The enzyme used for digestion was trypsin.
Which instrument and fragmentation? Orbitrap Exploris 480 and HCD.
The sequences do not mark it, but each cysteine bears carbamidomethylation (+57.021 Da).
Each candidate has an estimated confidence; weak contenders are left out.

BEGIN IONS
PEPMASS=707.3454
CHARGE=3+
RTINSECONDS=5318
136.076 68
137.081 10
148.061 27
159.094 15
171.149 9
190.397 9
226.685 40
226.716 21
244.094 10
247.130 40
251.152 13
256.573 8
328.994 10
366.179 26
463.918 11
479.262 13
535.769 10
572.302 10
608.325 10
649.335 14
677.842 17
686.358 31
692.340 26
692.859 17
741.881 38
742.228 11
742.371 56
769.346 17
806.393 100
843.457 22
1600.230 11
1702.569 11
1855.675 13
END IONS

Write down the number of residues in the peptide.
Residues: 18.

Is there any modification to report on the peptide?
None.

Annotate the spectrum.
  148.061 y1+
  247.130 y2+
  366.179 b3+
  479.262 b4+
  843.457 b7+
  649.335 b11++
  677.842 b12++
  741.881 b13++
  806.393 b14++
  251.152 internal-HI
  136.076 Imm-Y
  137.081 Imm-Y iso1

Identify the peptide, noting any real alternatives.
VEHINLHPELDGQEYVVE [near certain, 99%]

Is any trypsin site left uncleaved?
None were missed.

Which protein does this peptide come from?
DNA topoisomerase 1 (TOP1, P11387), residues 509 to 526.